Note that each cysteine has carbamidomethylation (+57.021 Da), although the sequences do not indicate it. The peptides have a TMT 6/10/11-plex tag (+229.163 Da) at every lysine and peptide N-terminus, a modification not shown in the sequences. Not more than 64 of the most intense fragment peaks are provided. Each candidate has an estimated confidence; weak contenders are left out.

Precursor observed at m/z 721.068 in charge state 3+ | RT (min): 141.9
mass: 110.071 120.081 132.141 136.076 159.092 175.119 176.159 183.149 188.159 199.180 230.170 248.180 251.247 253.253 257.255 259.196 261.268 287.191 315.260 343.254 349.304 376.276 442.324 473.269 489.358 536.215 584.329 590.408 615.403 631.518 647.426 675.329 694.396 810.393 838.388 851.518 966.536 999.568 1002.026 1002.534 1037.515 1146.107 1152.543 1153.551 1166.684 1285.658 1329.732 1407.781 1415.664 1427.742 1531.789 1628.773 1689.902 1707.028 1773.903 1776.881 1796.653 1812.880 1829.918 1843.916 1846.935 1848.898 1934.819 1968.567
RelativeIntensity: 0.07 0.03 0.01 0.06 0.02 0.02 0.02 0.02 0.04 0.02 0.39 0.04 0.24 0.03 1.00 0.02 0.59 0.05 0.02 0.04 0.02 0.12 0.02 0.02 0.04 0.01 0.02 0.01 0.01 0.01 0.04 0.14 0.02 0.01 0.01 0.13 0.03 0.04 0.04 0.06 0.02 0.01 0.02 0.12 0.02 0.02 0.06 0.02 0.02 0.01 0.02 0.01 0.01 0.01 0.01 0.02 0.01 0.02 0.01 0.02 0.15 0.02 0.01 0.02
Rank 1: GWSDYKDGFGTLK
Reliability: 99%
Modified residues: only the fixed ones
Theoretical neutral mass: 2160.1824 Da
Matched intensity: 27%
Cleavages seen: 10 of 12
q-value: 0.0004
Order taken from the database: S3-D4, G8-F9
Assignments:
120.081  imm F
136.076  imm Y
159.092  imm W
230.170  tag ion
259.196  a1
287.191  b1
376.276  y1
473.269  b2
489.358  y2
590.408  y3
647.426  y4
675.329  b4
810.393  a5
838.388  b5
851.518  y6
966.536  y7

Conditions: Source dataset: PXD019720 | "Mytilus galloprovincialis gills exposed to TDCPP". Taxon: Mytilus galloprovincialis. Experimental condition: run type: fraction series; material: gills; mixed conditions: control, solvent control (acetone) and TDCPP 10 µg/L at 7 and 28 days; extract: high pH reversed-phase peptide fraction; fraction: fraction 7. Protein digestion was performed with trypsin. Acquired on LTQ Orbitrap Elite.